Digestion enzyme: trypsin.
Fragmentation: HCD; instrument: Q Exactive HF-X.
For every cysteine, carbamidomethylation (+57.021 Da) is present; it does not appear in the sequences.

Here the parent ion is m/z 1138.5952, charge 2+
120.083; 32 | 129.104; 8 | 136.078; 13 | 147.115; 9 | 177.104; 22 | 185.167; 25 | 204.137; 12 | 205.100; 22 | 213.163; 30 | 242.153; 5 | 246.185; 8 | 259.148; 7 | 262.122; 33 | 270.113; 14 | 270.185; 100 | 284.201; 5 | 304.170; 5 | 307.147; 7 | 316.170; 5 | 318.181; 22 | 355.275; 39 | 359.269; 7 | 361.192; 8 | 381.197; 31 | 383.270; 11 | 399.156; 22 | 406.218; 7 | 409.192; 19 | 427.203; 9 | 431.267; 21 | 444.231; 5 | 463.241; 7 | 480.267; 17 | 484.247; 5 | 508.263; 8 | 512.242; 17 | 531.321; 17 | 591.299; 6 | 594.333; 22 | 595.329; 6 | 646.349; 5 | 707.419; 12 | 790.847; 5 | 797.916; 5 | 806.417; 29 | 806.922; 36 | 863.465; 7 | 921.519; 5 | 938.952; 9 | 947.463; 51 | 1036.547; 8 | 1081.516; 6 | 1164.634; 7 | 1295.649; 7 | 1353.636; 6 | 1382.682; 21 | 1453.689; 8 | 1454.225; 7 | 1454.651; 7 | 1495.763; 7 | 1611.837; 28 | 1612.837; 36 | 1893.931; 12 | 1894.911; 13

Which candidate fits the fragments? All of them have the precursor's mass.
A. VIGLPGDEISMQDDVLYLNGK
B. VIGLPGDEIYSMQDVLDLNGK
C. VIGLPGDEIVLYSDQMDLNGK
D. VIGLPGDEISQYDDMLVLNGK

A, that is, VIGLPGDEISMQDDVLYLNGK.

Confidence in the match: 0.99
Assigned peaks: y1-H2O 129.104; imm. Y 136.078; y1 147.115; a2 185.167; y2 204.137; b2 213.163; int(PGD) 270.113; b3 270.185; int(IGL) 284.201; y3 318.181; a4 355.275; b4 383.270; int(PGDE) 399.156; y4 431.267; int(PGDEI) 512.242; y5 594.333; y6 707.419; y8 921.519; y17-NH3++ 938.952; y17++ 947.463; y9 1036.547; y11 1295.649; y12 1382.682; y13 1495.763; y17 1893.931